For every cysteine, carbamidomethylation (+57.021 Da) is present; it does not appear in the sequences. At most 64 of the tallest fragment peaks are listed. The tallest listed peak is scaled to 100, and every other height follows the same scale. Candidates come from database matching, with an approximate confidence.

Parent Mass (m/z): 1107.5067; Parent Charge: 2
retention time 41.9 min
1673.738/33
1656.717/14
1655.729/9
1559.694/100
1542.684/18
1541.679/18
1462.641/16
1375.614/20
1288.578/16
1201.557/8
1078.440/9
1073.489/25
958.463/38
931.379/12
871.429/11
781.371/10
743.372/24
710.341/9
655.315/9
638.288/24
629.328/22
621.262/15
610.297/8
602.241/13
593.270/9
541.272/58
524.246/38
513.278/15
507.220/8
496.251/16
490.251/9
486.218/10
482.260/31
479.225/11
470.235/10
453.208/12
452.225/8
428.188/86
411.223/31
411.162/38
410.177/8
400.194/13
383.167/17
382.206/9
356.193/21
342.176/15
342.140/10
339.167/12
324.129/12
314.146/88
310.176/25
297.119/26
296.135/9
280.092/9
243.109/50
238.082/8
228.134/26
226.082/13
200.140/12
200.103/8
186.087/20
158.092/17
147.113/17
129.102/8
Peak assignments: y1 = 147.113 | y2 = 310.176 | y3 = 411.223 | y4 = 482.260 | y5 = 629.328 | y6 = 743.372 | y7 = 871.429 | y8 = 958.463 | y9 = 1073.489 | y10 = 1201.557 | y11 = 1288.578 | y12 = 1375.614 | y13 = 1462.641 | y14 = 1559.694 | y15 = 1673.738 | b2 = 186.087 | b3 = 314.146 | b4 = 428.188 | b5 = 541.272 | b6 = 655.315 | y1-18 = 129.102 | y14-18 = 1541.679 | y15-18 = 1655.729 | y15-17 = 1656.717 | b3-18 = 296.135 | b3-17 = 297.119 | b4-18 = 410.177 | b4-17 = 411.162 | b5-17 = 524.246 | b6-17 = 638.288 | a2 = 158.092 | a4 = 400.194 | a5 = 513.278 | AQ internal = 200.103 | NI-28 internal = 200.140 | NI internal = 228.134 | QN internal = 243.109 | NIN internal = 342.176 | QNI internal = 356.193 | QNIN internal = 470.235 | PSSSQN(deam) internal = 602.241 | y14-18 M+1 = 1542.684
Top candidate: NAQNINPSSSQN(deam)SQNFATYK [very strong]
Modifications: deamidation on N12 | Monoisotopic mass: 2212.9985 Da | Precursor error: +0.2 ppm | Cleavages seen: 18 of 19 | From protein: Glutamate receptor 2 (GRIA2, P42262) | Observed mass: 2212.999 Da | Stretches of unproven order: N1-A2

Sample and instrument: Sample from Homo sapiens. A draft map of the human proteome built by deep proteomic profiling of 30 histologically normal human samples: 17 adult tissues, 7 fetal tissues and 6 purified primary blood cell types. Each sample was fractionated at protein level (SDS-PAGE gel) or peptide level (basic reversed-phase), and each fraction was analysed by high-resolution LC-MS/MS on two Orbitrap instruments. Sample conditions: clinical group: histologically normal; time: adult; material: frontal cortex; extract: basic reversed-phase peptide fractionation; method: basic reversed-phase fractionation, LTQ Orbitrap Elite; fraction: 21. Proteins were subjected to digestion with trypsin. Method used for fragmentation: HCD.